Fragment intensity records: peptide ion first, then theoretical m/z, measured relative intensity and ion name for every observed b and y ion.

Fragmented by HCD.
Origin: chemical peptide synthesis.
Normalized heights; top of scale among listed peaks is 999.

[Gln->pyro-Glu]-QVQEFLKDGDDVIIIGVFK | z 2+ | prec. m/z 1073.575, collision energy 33
147.1128:200 "y1"
211.1077:40 "b2"
294.1812:559 "y2"
339.1663:589 "b3"
393.2496:100 "y3"
450.2711:649 "y4"
468.2089:999 "b4"
563.3552:340 "y5"
615.2773:290 "b5"
676.4392:140 "y6"
679.3171:90 "b12^2"
709.8981:50 "y13^2"
728.3614:170 "b6"
735.8592:70 "b13^2"
766.4401:40 "y14^2"
789.5233:100 "y7"
792.4012:40 "b14^2"
839.9744:70 "y15^2"
856.4564:150 "b7"
888.5917:50 "y8"
971.4833:140 "b8"
1003.6187:40 "y9"
1143.5317:70 "b10"
1175.6670:130 "y11"
1258.5586:200 "b11"
1290.6940:240 "y12"
1357.6271:190 "b12"
1418.7889:190 "y13"
1470.7111:170 "b13"
1531.8730:70 "y14"
1583.7952:60 "b14"

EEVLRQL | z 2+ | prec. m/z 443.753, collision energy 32
132.1019:220 "y1"
259.0925:190 "b2"
260.1605:60 "y2"
314.7107:30 "y5^2"
416.2616:649 "y3"
529.3456:999 "y4"
627.3461:80 "b5"
628.4141:779 "y5"
755.4046:110 "b6"
757.4567:70 "y6"

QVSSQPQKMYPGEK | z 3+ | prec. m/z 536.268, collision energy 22
228.1343:20 "b2"
426.7178:10 "y7^2"
430.2296:40 "y4"
530.2569:999 "b5"
539.2735:140 "y9^2"
593.2930:20 "y5"
603.3028:20 "y10^2"
646.8188:60 "y11^2"
690.3348:260 "y12^2"
724.3334:10 "y6"
739.8690:20 "y13^2"

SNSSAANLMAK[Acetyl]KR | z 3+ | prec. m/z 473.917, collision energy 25
175.1190:20 "y1"
202.0822:260 "b2"
289.1143:30 "b3"
394.7442:20 "y6^2"
451.7657:60 "y7^2"
487.2842:220 "y8^2"
522.8028:569 "y9^2"
544.3566:70 "y4"
566.3188:400 "y10^2"
609.8348:999 "y11^2"
666.8563:60 "y12^2"
675.3970:90 "y5"
788.4811:30 "y6"
902.5240:30 "y7"